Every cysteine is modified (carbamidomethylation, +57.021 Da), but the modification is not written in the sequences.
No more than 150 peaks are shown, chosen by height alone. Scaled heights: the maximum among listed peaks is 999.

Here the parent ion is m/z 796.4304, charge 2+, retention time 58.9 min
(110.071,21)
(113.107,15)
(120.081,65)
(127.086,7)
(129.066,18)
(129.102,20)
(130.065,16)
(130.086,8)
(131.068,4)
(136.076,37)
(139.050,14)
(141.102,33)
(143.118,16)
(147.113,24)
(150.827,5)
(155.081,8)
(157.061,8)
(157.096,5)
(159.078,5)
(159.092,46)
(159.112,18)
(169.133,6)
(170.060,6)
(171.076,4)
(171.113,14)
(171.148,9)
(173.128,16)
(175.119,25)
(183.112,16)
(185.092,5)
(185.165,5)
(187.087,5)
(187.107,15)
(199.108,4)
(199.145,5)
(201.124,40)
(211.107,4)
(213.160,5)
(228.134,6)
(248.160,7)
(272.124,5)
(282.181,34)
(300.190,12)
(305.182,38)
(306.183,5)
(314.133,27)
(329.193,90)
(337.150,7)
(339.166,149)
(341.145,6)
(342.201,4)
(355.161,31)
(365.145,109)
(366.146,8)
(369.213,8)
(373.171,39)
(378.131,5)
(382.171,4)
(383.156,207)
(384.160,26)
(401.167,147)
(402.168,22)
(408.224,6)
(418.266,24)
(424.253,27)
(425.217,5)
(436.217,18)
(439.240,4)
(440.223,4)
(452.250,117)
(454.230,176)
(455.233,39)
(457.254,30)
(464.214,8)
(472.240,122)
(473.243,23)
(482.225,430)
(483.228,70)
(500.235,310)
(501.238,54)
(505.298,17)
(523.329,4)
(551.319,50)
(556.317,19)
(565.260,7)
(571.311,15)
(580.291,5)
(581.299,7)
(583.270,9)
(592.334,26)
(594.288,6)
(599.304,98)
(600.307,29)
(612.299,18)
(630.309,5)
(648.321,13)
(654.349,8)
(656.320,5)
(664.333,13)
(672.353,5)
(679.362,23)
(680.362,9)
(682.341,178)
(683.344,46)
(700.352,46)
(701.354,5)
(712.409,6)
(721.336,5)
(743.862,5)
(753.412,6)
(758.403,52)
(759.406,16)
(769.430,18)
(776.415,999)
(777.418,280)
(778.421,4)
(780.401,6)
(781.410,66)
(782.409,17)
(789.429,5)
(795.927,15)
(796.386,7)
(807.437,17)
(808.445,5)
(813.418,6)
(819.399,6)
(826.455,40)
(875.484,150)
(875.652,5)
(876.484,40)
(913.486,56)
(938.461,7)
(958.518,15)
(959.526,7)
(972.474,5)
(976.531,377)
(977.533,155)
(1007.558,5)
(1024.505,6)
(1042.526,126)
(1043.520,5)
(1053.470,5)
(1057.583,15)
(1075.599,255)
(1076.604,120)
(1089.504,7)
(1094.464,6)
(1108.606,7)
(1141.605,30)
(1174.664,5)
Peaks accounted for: 147.113 y1, 248.160 y2, 305.182 y3, 418.266 y4, 505.298 y5, 592.334 y6, 679.362 y7, 776.415 y8, 875.484 y9, 976.531 y10, 1075.599 y11, 1174.664 y12, 129.102 y1-H2O, 130.086 y1-NH3, 758.403 y8-H2O, 958.518 y10-H2O, 1057.583 y11-H2O, 272.124 int. PSS, 282.181 int. VVT-H2O, 300.190 int. VVT, 472.240 int. PSSSL, 306.183 y3 13C, 473.243 int. PSSSL 13C, 680.362 y7 13C, 759.406 y8-H2O 13C, 777.418 y8 13C, 778.421 y8 13C2, 876.484 y9 13C, 959.526 y10-H2O 13C, 977.533 y10 13C, 1076.604 y11 13C
Assignment: [+43.0058]-SLSSVVTVPSSSLGTK
Match probability: 99%
Competing matches: none close
PTMs: carbamylation on the N-terminus
Precursor mass error: -0.1 ppm
Explained intensity: 43%
Bonds covered: 12 of 15
Order taken from the database: S1-S4

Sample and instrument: The biological source of the sample is Homo sapiens. The sample: material: serum antibodies; extract: desmoglein affinity-purified (bound) fraction; method: LC-MS/MS, Q Exactive Plus. Method used for fragmentation: HCD.